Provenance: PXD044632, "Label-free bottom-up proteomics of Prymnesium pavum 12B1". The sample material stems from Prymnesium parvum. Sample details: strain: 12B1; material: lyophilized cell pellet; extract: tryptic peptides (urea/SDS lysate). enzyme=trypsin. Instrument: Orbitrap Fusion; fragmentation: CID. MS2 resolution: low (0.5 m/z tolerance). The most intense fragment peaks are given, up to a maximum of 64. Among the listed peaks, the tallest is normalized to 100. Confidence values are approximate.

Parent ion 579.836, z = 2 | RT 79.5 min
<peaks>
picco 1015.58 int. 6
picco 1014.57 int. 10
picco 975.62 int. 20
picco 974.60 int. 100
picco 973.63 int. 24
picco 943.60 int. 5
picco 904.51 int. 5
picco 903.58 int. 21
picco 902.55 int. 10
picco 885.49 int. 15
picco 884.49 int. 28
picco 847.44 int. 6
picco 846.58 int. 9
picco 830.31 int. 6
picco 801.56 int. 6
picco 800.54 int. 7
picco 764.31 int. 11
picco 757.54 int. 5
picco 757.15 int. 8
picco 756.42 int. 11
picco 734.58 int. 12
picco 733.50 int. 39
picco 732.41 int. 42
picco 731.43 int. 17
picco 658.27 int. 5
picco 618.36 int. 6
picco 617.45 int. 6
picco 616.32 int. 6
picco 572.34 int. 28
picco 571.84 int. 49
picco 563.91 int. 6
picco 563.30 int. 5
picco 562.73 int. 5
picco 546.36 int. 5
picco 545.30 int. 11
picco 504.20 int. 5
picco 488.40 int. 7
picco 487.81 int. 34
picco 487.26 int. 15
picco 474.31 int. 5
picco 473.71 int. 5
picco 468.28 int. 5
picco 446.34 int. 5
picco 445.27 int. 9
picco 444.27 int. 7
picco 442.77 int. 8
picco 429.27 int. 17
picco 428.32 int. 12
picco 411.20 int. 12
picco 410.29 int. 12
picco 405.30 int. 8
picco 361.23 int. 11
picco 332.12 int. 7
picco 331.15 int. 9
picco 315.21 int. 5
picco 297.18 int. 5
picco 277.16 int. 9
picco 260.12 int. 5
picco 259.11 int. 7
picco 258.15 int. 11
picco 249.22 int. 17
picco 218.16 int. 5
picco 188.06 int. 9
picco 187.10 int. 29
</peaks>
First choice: SVAGLDATILAK
Confidence in the match: 0.99
Modified residues: none; Calculated mass: 1157.6656 Da; Bond coverage: 9 of 11; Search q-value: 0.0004; From protein: Cysteine synthase (AB1Y20_004784, A0AB34IZ40); Protein positions: 66-77; Order taken from the database: S1-V2, A11-K12
Explained peaks: y2 +AK at 218.16, y3 +L at 331.15, y4 +I at 444.27, y5 +T at 545.30, y6 +A at 616.32, y7 +D at 731.43, y10++ +AGL at 487.26, b2 +SV at 187.10, b3 +A at 258.15, b4 +G at 315.21, b5 +L at 428.32, y9-NH3 at 884.49, b4-H2O at 297.18, b5-H2O at 410.29, a9 at 800.54, y5 M+1 at 546.36, y9-NH3 M+1 at 885.49